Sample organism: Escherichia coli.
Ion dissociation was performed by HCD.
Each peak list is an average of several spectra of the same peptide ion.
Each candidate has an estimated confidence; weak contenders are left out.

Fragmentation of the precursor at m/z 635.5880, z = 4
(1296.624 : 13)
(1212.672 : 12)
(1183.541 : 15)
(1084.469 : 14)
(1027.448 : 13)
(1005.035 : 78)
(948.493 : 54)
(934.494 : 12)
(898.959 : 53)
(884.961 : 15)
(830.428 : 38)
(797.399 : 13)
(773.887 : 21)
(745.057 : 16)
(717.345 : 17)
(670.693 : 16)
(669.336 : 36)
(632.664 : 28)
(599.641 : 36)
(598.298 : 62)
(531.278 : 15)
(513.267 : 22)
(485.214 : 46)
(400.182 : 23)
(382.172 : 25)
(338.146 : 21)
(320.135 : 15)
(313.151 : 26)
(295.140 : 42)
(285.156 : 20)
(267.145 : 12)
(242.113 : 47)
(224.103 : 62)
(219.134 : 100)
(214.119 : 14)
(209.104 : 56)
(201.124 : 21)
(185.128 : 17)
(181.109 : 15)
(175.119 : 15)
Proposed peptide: HAEFLAQDDGVIHLLHVLPGSASL
P(correct): 99%
Mods: none; Formula: C115H179N31O34; Bond coverage: 17 of 23; Protein match: Universal stress protein UP12 (uspG, P39177); Position in protein: 23-46; Species: Escherichia coli
Identified fragments: 219.134 = y2 +SL, 531.278 = y6, 209.104 = b2 +HA, 338.146 = b3 +E, 485.214 = b4 +F, 598.298 = b5 +L, 669.336 = b6 +A, 797.399 = b7 +Q, 1027.448 = b9 +DD, 1084.469 = b10 +G, 1183.541 = b11 +V, 1296.624 = b12 +I, 717.345 = b13++ +H, 773.887 = b14++ +L, 830.428 = b15++ +L, 898.959 = b16++ +H, 599.641 = b16+++, 948.493 = b17++ +V, 632.664 = b17+++, 1005.035 = b18++ +L, 201.124 = y2-H2O, 513.267 = y6-H2O, 320.135 = b3-H2O, 181.109 = a2, 185.128 = internal-LA, 224.103 = internal-PGS-H2O, 242.113 = internal-PGS, 313.151 = internal-PGSA, 400.182 = internal-PGSAS